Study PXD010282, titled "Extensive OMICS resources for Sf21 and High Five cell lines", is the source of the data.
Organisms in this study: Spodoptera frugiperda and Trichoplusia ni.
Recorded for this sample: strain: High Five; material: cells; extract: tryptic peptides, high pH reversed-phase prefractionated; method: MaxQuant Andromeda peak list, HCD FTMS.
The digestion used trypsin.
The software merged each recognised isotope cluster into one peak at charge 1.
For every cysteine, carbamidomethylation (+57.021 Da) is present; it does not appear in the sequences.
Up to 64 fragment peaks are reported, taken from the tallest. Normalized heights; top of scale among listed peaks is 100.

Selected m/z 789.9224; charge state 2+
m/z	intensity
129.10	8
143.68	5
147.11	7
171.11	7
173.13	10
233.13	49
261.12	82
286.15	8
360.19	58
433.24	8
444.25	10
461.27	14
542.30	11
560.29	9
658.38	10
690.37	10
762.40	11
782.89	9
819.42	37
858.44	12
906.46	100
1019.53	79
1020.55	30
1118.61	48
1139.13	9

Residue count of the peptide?
Residues: 15.

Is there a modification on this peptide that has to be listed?
No, there is none to report.

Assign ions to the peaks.
147.11	y1 +K
461.27	y4 +QSV
762.40	y7 +SVD
819.42	y8 +G
906.46	y9 +S
1118.61	y11 +VI
129.10	y1-18
444.25	y4-17
542.30	b5-18
173.13	a2
233.13	int(PY-28)
261.12	int(PY)
360.19	int(PYV)

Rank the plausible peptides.
  SLPYVISGSVDQSVK	0.99

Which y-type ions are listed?
y1, y4, y7, y8, y9 and y11.